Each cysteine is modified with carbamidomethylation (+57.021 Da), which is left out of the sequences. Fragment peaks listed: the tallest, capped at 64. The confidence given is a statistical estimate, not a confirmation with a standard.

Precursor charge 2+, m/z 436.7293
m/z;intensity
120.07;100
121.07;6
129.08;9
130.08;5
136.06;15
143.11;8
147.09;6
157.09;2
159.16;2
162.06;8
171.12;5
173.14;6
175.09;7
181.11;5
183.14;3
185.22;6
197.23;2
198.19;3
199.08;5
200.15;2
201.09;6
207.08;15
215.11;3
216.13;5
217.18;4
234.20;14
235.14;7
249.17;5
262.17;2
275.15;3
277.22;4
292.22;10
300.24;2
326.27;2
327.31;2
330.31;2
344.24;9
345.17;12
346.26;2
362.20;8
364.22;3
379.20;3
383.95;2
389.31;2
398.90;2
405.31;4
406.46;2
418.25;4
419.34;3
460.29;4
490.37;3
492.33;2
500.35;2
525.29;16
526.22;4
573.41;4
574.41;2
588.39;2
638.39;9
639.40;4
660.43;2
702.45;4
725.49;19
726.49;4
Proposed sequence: FSLYQSK
Chance of being right: 99%
Calculated mass: 871.4440 Da
Precursor mass error: +0.1 ppm
Cleavages seen: 6 of 6
Fragment annotation:
129.08  y1-18
136.06  imm Y
147.09  y1
207.08  a2
216.13  y2-18
234.20  y2
235.14  b2
344.24  y3-18
345.17  y3-17
362.20  y3
525.29  y4
526.22  y4 iso1
638.39  y5
725.49  y6

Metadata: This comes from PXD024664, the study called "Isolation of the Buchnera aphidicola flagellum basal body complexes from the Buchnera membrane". Organism: Buchnera aphidicola str. APS (Acyrthosiphon pisum). Tests a procedure to isolate flagellum basal body complexes from the membrane of the aphid endosymbiont Buchnera aphidicola. Samples were taken at five successive purification steps (lysate, pH 10, first spin, third spin, final pellet) and analysed by proteomics to follow the enrichment of flagellum-related proteins. Conditions of this sample: strain: APS (symbiont of Acyrthosiphon pisum); material: Buchnera cells isolated from pea aphids; host: Acyrthosiphon pisum line LSR1, 4th instar. The sample was digested using trypsin. Instrument = Orbitrap Fusion. Expect fragment mass errors of up to 0.5 m/z.